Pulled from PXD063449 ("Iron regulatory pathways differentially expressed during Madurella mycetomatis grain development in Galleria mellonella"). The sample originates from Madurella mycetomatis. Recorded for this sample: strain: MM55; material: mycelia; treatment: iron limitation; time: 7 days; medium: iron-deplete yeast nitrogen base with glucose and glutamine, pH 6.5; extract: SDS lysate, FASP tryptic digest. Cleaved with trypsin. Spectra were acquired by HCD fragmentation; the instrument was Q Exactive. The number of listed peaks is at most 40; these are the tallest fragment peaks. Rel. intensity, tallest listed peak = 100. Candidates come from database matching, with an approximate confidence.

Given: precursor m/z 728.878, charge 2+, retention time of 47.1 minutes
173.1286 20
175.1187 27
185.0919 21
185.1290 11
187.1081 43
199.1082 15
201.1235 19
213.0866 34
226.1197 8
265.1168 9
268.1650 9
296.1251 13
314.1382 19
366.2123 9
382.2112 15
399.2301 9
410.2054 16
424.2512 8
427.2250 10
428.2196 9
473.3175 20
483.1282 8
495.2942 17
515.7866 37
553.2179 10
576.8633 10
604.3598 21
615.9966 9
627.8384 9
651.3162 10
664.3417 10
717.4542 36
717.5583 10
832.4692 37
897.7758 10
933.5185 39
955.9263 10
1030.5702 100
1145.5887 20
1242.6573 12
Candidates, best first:
* DVPDPTDLMAVKR (0.99)
Molecular formula: C62H105N17O21S | Calculated mass: 1455.7392 Da | Bonds covered: 8 of 12 | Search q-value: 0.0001 | Protein: Carbamoyl phosphate synthase arginine-specific large chain, mitochondrial (MMYC01_200506, A0A175WGX2) | Measured neutral mass: 1455.741 Da | Residues whose order the peaks leave open: D1-V2, D7-L8, A10-K12
Fragment ions:
173.1286 20 unknown
175.1187 27 y1
185.0919 21 internal PD-CO
185.1290 11 unknown
187.1081 43 a2
199.1082 15 internal PT
201.1235 19 unknown
213.0866 34 internal PD
226.1197 8 unknown
265.1168 9 unknown
268.1650 9 unknown
296.1251 13 unknown
314.1382 19 unknown
366.2123 9 unknown
382.2112 15 unknown
399.2301 9 unknown
410.2054 16 unknown
424.2512 8 unknown
427.2250 10 unknown
428.2196 9 unknown
473.3175 20 y4
483.1282 8 unknown
495.2942 17 unknown
515.7866 37 y9^2
553.2179 10 unknown
576.8633 10 unknown
604.3598 21 y5
615.9966 9 unknown
627.8384 9 unknown
651.3162 10 unknown
664.3417 10 unknown
717.4542 36 unknown
717.5583 10 unknown
832.4692 37 y7
897.7758 10 unknown
933.5185 39 y8
955.9263 10 unknown
1030.5702 100 y9
1145.5887 20 y10
1242.6573 12 y11